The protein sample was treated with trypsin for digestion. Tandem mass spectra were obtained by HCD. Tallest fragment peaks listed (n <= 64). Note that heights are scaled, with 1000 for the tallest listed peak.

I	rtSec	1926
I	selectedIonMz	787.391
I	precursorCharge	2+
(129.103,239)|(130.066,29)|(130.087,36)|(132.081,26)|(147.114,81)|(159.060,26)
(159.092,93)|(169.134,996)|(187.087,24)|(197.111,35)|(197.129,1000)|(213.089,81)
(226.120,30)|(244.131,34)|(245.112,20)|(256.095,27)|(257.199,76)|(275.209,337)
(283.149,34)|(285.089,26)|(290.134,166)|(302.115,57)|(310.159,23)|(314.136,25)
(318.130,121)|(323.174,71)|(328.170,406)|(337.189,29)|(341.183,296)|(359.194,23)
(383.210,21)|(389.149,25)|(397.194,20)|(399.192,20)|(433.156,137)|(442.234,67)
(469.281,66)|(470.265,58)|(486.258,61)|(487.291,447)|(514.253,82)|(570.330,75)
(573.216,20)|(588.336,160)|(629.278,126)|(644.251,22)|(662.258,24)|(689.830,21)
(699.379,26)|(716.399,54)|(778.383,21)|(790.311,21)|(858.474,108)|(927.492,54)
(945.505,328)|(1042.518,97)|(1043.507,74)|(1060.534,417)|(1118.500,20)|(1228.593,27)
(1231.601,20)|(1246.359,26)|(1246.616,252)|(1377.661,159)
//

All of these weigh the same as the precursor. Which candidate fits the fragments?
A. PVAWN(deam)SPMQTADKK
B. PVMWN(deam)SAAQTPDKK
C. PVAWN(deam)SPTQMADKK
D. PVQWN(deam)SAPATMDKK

Answer: B (PVMWN(deam)SAAQTPDKK). Tally of matched b and y ions: 4 for A, 14 for B, 4 for C and 4 for D.

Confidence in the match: confident
Interpreted peaks: 147.114: y1; 275.209: y2; 487.291: y4; 588.336: y5; 716.399: y6; 858.474: y8; 945.505: y9; 1060.534: y10; 1246.616: y11; 1377.661: y12; 197.129: b2; 328.170: b3; 514.253: b4; 629.278: b5; 129.103: y1-H2O; 130.087: y1-NH3; 257.199: y2-H2O; 469.281: y4-H2O; 470.265: y4-NH3; 570.330: y5-H2O; 699.379: y6-NH3; 927.492: y9-H2O; 1042.518: y10-H2O; 1043.507: y10-NH3; 1228.593: y11-H2O; 310.159: b3-H2O; 169.134: a2; 486.258: a4; 778.383: precursor-H2O 2+; 213.089: int PD; 244.131: int DK; 290.134: int MW-CO; 302.115: int WN(deam); 314.136: int TPD; 318.130: int MW; 341.183: int PDK; 389.149: int WN(deam)S; 433.156: int MWN(deam); 442.234: int TPDK; 159.092: immonium W